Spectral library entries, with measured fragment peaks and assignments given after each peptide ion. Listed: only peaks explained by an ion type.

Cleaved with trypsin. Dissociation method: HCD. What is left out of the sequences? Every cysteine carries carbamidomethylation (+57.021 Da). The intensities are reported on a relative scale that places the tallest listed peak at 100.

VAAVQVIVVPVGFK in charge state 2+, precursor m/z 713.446
120.081 31 immonium F
129.102 16 y1-H2O
143.118 31 a2
147.113 15 y1
171.113 70 b2
242.150 85 b3
299.172 18 internal-AVQ
313.224 21 a4
341.219 30 b4
351.203 17 y3
469.276 17 b5
547.324 100 y5
646.392 19 y6
745.461 27 y7
858.546 40 y8
957.613 25 y9
1085.675 15 y10
Assignment confidence: almost certain, 99%

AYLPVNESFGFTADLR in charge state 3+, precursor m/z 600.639
136.076 47 immonium Y
145.097 13 internal-TA-CO
169.134 32 internal-PV-CO
173.092 17 internal-TA
175.119 25 y1
183.150 15 internal-LP-CO
197.129 18 internal-PV
207.113 72 a2
211.144 13 internal-LP
235.108 59 b2
244.093 11 internal-NE
271.177 7 y2-NH3
288.203 100 y2
311.172 22 internal-PVN
348.192 8 b3
403.232 10 y3
440.214 17 internal-PVNE
474.268 24 y4
527.245 10 internal-PVNES
575.315 46 y5
722.384 16 y6
779.405 60 y7
926.475 19 y8
1013.506 16 y9
1256.589 13 y11
Assignment confidence: almost certain, 99%

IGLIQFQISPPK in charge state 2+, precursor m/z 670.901
101.071 30 immonium Q
120.081 59 immonium F
129.102 19 y1-H2O
147.113 25 y1
171.113 24 b2
244.166 27 y2
284.197 51 b3
341.219 100 y3
428.252 28 y4
816.464 26 y7
944.522 32 y8
1057.605 15 y9
Assignment confidence: almost certain, 99%

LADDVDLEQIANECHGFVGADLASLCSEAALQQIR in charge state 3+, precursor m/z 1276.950
300.157 16 b3
302.098 17 internal-ADD
330.131 20 internal-DDV
415.182 35 b4
416.263 23 y3
445.157 14 internal-DDVD
514.253 18 b5
544.320 37 y4
629.276 35 b6
657.405 33 y5
728.443 37 y6
742.360 15 b7
799.480 35 y7
871.409 16 b8
999.457 24 b9
1015.553 55 y9
1112.556 15 b10
1175.586 100 y10
1288.670 36 y11
1323.624 17 y24 2+
1359.148 29 y25 2+
1375.702 86 y12
1415.682 17 y26 2+
1446.738 41 y13
1471.202 18 y27-NH3 2+
1544.241 18 y28 2+
1559.828 27 y14
1560.827 28 y14 isotope
1658.305 14 y30 2+
1658.794 39 y30 2+ isotope
1674.849 21 y15
1802.909 42 y17
2106.079 16 y20
Assignment confidence: almost certain, 99%

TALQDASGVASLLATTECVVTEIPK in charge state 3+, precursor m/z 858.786
201.124 19 internal-SL
242.150 22 internal-LQ
244.166 100 y2
286.176 16 b3
357.180 15 internal-LQD
357.250 31 y3
385.246 14 internal-ASLL
486.294 16 y4
686.405 26 y6
825.417 17 b9-H2O
843.422 17 b9
914.458 16 b10
945.515 29 y8
983.482 37 b11-H2O
1074.552 22 y9
1096.571 21 b12-H2O
1175.605 32 y10
1276.641 21 y11
1329.681 22 y12-H2O
1347.686 24 y12
1348.696 28 y12 isotope
1460.771 14 y13
Assignment confidence: almost certain, 99%